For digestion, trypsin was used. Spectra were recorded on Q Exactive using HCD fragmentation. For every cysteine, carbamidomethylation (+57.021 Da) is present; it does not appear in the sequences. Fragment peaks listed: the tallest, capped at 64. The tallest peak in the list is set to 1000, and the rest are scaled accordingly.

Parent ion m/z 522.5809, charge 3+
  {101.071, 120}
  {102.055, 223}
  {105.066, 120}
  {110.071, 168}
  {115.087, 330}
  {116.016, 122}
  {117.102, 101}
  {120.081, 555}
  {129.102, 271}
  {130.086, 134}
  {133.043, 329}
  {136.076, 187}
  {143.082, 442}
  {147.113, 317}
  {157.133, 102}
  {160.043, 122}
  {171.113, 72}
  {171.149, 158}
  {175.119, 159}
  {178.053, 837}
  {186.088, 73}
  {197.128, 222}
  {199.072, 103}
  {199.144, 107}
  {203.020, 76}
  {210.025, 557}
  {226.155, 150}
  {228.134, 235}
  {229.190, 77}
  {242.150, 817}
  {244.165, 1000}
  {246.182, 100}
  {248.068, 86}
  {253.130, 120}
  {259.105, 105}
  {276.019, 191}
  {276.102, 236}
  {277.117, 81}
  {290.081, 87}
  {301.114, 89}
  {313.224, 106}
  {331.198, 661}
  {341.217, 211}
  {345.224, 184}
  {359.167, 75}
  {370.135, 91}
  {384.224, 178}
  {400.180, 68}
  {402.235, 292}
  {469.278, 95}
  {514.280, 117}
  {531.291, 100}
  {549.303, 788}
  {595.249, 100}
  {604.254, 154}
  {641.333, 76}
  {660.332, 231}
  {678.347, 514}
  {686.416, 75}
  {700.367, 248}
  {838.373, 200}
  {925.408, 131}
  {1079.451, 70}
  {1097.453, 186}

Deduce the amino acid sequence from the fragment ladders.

Charge 3+ and m/z 522.5809 put the neutral mass of the precursor at 1564.721 Da.

Series: y; read from: C-terminus; start: water plus a proton (19.018):
y1 147.113: +128.095 = K
y2 244.165: +97.052 = P
y3 331.198: +87.033 = S
y4 402.235: +71.037 = A
y5 549.303: +147.068 = F
y6 678.347: +129.044 = E
y7 838.373: +160.026 = C(+57.02)
y8 925.408: +87.035 = S
y10 1097.453: +172.045 = maybe D + G; order not shown
Mass difference, last y ion to MH+: 468.28 = unidentified residues

The b ladder begins at 1.007 (a proton) and is read from the N-terminus:
b2 143.082: +142.075 = perhaps A + A
b3 242.150: +99.068 = V
b4 341.217: +99.067 = V
b5 469.278: +128.061 = Q

So far the sequence reads {142.075}VVQ{172.045}SCEFASPK, with masses in place of the unread parts.

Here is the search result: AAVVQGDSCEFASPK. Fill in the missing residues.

The gap of 142.075 is AA, calculated 142.074.
The gap of 172.045 is GD, calculated 172.048.
Peptide mass: 1564.719 Da (calculated).

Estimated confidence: firm
What each peak is: [(244.17, "y2"), (242.15, "b3"), (549.30, "y5"), (331.20, "y3"), (120.08, "immonium F"), (678.35, "y6"), (143.08, "b2"), (115.09, "a2"), (133.04, "immonium C(cam)"), (147.11, "y1"), (402.24, "y4"), (129.10, "y1-H2O"), (228.13, "int(VQ)"), (660.33, "y6-H2O"), (102.06, "immonium E"), (341.22, "b4"), (838.37, "y7"), (1097.45, "y10"), (384.22, "y4-H2O"), (171.15, "int(VV-CO)"), (604.25, "y11-H2O++"), (226.16, "y2-H2O"), (130.09, "y1-NH3"), (925.41, "y8"), (101.07, "immonium Q"), (199.14, "int(VV)"), (313.22, "a4"), (531.29, "y5-H2O"), (469.28, "b5"), (301.11, "int(QGD)"), (290.08, "int(CE)"), (248.07, "int(SC)"), (277.12, "int(EF)"), (186.09, "int(QG)"), (171.11, "int(AV)"), (1079.45, "y10-H2O"), (400.18, "int(VQGD)")]